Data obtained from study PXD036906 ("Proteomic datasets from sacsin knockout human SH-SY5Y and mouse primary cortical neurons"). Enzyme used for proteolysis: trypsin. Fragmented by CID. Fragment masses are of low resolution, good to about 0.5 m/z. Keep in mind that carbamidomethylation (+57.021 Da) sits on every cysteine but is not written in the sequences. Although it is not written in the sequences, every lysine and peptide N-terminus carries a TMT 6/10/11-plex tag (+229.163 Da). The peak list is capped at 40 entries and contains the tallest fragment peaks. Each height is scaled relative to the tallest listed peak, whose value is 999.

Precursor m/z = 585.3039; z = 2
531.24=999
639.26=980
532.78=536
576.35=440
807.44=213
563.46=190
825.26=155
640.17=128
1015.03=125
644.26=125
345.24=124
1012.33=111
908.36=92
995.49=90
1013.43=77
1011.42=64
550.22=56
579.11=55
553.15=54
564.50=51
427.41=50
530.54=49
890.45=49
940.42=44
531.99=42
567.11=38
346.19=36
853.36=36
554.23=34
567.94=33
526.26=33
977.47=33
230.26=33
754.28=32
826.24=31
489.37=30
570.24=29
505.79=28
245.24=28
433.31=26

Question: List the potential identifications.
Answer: DADLYTSR (99%)

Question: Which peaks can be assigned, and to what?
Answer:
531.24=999 [b3]
639.26=980 [y5]
532.78=536 [none]
576.35=440 [prec-H2O^2]
807.44=213 [b5]
563.46=190 [none]
825.26=155 [y7]
640.17=128 [y5 13C]
1015.03=125 [none]
644.26=125 [b4]
345.24=124 [b1]
1012.33=111 [none]
908.36=92 [b6]
995.49=90 [b7]
1013.43=77 [none]
1011.42=64 [none]
550.22=56 [none]
579.11=55 [none]
553.15=54 [none]
564.50=51 [none]
427.41=50 [none]
530.54=49 [none]
890.45=49 [b6-H2O]
940.42=44 [none]
531.99=42 [none]
567.11=38 [none]
346.19=36 [none]
853.36=36 [none]
554.23=34 [none]
567.94=33 [none]
526.26=33 [y4]
977.47=33 [b7-H2O]
230.26=33 [none]
754.28=32 [y6]
826.24=31 [y7 13C]
489.37=30 [none]
570.24=29 [none]
505.79=28 [none]
245.24=28 [none]
433.31=26 [none]